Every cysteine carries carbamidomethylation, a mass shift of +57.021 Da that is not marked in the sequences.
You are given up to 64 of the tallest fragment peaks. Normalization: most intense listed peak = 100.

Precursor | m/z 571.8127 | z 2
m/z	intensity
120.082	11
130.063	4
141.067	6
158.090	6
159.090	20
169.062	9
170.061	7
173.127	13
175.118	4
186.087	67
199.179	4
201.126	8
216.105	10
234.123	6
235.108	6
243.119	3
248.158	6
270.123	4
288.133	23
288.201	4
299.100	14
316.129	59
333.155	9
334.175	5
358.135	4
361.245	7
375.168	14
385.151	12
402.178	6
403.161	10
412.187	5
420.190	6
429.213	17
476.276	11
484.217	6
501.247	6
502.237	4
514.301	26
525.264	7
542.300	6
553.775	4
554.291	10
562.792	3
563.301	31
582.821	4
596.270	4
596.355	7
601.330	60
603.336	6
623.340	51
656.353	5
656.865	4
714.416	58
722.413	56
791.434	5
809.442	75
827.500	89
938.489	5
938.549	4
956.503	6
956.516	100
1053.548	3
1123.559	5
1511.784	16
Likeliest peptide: WELLSPELR
Probability correct: 0.99
Not ruled out: nothing close
Theoretical neutral mass: 1141.6132 Da
Mass error: -2.0 ppm
Share of listed intensity explained: 38%
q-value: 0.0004
Residues the ladder does not order: W1-E2, P6-E7
Matched peaks:
158.090	y1-NH3
159.090	immonium W
175.118	y1
288.133	a2
288.201	y2
316.129	b2
429.213	b3
514.301	y4
542.300	b4
563.301	parent-NH3²⁺
601.330	y5
714.416	y6
827.500	y7

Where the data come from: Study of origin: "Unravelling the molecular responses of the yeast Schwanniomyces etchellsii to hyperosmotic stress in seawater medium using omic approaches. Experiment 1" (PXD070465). The sample: organism: Schwanniomyces etchellsii; strain: CECT 11406; material: yeast cells. The peptides come from proteins digested with trypsin. Instrument of acquisition: TripleTOF 6600+.